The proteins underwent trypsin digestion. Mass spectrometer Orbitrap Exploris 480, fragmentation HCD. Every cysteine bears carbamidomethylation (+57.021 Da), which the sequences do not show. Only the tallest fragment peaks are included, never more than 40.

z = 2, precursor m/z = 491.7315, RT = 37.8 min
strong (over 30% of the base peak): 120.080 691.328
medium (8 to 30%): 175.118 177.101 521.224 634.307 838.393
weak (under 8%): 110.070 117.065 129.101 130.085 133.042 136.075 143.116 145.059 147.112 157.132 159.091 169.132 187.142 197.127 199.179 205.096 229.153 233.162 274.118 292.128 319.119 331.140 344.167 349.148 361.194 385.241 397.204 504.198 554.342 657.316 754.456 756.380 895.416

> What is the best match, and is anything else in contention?
SGFGLCWR (99%)

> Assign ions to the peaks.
{"175.118": "y1+", "361.194": "y2+", "521.224": "y3+", "634.307": "y4+", "691.328": "y5+", "838.393": "y6+", "895.416": "y7+", "145.059": "b2+", "292.128": "b3+", "349.148": "b4+", "344.167": "y2-NH3+", "504.198": "y3-NH3+", "274.118": "b3-H2O+", "331.140": "b4-H2O+", "117.065": "a2+", "177.101": "internal GF-CO", "205.096": "internal GF", "120.080": "imm. F", "133.042": "imm. C(cam)", "159.091": "imm. W"}

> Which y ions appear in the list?
y1, y2, y3, y4, y5, y6 and y7.

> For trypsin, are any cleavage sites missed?
None were missed.

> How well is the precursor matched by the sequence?
Calculated m/z: 491.7318; error: -0.6 ppm.